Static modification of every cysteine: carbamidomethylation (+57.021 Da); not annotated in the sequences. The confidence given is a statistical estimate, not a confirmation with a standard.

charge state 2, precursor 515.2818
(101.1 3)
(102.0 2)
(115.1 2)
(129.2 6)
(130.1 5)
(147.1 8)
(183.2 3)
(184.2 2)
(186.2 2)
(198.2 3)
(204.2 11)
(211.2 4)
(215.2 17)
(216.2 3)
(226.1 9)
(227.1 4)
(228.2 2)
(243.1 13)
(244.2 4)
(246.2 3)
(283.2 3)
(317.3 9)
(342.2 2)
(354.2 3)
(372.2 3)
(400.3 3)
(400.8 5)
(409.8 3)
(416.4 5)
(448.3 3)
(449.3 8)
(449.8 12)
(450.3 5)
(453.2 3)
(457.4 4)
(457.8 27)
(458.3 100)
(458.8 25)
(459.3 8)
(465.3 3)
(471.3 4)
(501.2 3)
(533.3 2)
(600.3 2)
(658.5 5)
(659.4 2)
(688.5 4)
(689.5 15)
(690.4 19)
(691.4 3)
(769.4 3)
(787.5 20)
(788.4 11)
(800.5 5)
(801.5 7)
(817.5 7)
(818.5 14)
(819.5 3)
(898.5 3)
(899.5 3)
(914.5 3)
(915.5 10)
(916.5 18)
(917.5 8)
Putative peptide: IEENQVIGK
Est. probability: 99%
Elemental formula: C44H76N12O16
Theoretical neutral mass: 1028.5502 Da
Share of listed intensity explained: 52%
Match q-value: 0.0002
Protein match: CCA-adding enzyme (cca, A9A3X8)
Residues: 201-209
Precursor neutral mass: 1028.549 Da
Stretches of unproven order: N4-Q5
Fragment assignments: 458.3 -> a4 or y8++; 787.5 -> y7; 916.5 -> y8; 215.2 -> a2; 243.1 -> b2; 449.8 -> y8-H2O++; 204.2 -> y2; 788.4 -> y7 isotope; 226.1 -> b2-NH3; 317.3 -> y3; 147.1 -> y1; 917.5 -> y8 isotope; 129.2 -> y1-H2O; 416.4 -> y4; 658.5 -> y6; 372.2 -> b3; 899.5 -> y8-NH3; 898.5 -> y8-H2O; 354.2 -> b3-H2O; 769.4 -> y7-H2O; 659.4 -> y6 isotope; 186.2 -> y2-H2O

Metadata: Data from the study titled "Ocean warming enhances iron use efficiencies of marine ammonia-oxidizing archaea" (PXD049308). Sample: Nitrosopumilus maritimus SCM1. Sample conditions: strain: SCM1; material: whole cells; medium: trace metal clean medium with 1 mM ammonia. For digestion, trypsin was used. Data acquired on Orbitrap Fusion. Fragment masses are of low resolution, good to about 0.5 m/z.